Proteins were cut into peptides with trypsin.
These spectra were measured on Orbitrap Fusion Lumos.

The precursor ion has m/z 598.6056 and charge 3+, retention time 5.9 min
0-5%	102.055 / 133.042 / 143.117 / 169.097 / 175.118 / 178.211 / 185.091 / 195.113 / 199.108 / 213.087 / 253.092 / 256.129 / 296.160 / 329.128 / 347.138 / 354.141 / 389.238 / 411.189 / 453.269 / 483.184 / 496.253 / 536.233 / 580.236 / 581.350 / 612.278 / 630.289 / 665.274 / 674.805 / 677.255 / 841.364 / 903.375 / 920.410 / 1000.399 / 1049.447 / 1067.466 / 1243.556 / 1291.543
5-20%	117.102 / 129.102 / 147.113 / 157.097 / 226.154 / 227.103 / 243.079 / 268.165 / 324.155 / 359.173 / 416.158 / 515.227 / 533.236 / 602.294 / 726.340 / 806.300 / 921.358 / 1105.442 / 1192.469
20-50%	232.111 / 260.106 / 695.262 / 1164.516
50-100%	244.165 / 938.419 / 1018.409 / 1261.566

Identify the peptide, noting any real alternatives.
VC(cam)VSSPPEPDETHDPK
Probability correct: 0.99

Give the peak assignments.
102.055 = Imm-E; 129.102 = y1-H2O+; 133.042 = Imm-C(cam); 147.113 = y1+; 157.097 = internal SP-CO; 185.091 = internal SP; 195.113 = internal PP; 199.108 = internal PE-CO; 213.087 = internal PD; 226.154 = y2-H2O+; 227.103 = internal PE; 232.111 = a2+; 244.165 = y2+; 253.092 = internal HD; 260.106 = b2+; 324.155 = internal PPE; 329.128 = internal C(cam)VS-H2O; 347.138 = internal C(cam)VS; 354.141 = internal THD; 359.173 = b3+; 411.189 = internal SPPE; 483.184 = internal DETH; 496.253 = y4+; 515.227 = b5-H2O+; 533.236 = b5+; 536.233 = internal PPEPD; 580.236 = internal PDETH; 602.294 = a6+; 612.278 = b6-H2O+; 630.289 = b6+; 665.274 = internal PPEPDE; 674.805 = y12++; 695.262 = internal PDETHD; 726.340 = y6+; 841.364 = y7+; 920.410 = y8-H2O+; 938.419 = y8+; 1049.447 = y9-H2O+; 1067.466 = y9+; 1164.516 = y10+; 1243.556 = y11-H2O+; 1261.566 = y11+

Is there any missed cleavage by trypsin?
None.

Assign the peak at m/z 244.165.
mz=244.165; ion=y2+; description=the last 2 residues (PK), charge 1+

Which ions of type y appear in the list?
y1, y2, y4, y6, y7, y8, y9, y10, y11 and y12.